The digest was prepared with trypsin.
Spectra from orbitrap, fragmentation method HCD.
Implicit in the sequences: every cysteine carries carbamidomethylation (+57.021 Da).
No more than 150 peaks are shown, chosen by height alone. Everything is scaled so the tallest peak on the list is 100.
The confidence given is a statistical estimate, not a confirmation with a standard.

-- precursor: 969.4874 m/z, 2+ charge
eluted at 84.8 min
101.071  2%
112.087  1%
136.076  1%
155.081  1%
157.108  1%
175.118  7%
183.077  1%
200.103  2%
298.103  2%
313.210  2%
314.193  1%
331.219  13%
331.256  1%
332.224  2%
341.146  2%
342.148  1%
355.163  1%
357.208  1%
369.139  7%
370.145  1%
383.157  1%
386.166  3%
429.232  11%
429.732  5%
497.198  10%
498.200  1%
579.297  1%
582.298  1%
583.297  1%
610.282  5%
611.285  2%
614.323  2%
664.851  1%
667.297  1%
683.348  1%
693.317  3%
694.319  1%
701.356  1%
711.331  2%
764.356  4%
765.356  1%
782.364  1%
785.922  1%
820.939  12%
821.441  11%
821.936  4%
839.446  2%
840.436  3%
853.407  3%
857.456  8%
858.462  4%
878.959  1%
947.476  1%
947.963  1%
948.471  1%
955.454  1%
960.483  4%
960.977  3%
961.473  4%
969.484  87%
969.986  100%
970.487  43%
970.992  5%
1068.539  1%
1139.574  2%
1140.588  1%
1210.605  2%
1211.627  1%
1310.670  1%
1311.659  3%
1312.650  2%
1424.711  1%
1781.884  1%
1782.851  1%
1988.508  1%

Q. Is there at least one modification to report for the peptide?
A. Yes, report cyclisation to pyroglutamate on the N-terminus.

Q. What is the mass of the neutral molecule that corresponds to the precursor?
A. The calculation (m/z − 1.00728) × 2 returns 1936.960 Da.

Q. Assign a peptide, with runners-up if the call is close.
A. [-17.0265]-QADAQLTAALDSGLGPDRR (almost certain)

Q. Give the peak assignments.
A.
- 175.118: y1 +R
- 331.219: y2 +R
- 857.456: y8
- 614.323: y12++
- 664.851: y13++ +T
- 820.939: y16++ +AQL
- 183.077: b2 +[-17.0265]-QA
- 298.103: b3 +D
- 369.139: b4 +A
- 497.198: b5 +Q
- 610.282: b6 +L
- 711.331: b7 +T
- 782.364: b8 +A
- 853.407: b9 +A
- 157.108: y1-H2O
- 313.210: y2-H2O
- 314.193: y2-NH3
- 583.297: y5-NH3
- 839.446: y8-H2O
- 840.436: y8-NH3
- 955.454: y9-NH3
- 1068.539: y10-NH3
- 1139.574: y11-NH3
- 1210.605: y12-NH3
- 1310.670: y13-H2O
- 1311.659: y13-NH3
- 693.317: b7-H2O
- 764.356: b8-H2O
- 155.081: a2
- 341.146: a4
- 960.483: parent-H2O++
- 969.484: parent++
- 200.103: int AQ
- 386.166: int ADAQ
- 101.071: immonium Q
- 112.087: immonium R-NH3
- 332.224: y2 iso1
- 342.148: a4 iso1
- 370.145: b4 iso1
- 498.200: b5 iso1
- 611.285: b6 iso1
- 694.319: b7-H2O iso1
- 765.356: b8-H2O iso1
- 821.441: y16++ iso1
- 821.936: y16++ iso2
- 858.462: y8 iso1
- 960.977: parent-H2O++ iso1
- 961.473: parent-H2O++ iso2
- 969.986: parent++ iso1
- 970.487: parent++ iso2
- 970.992: parent++ iso3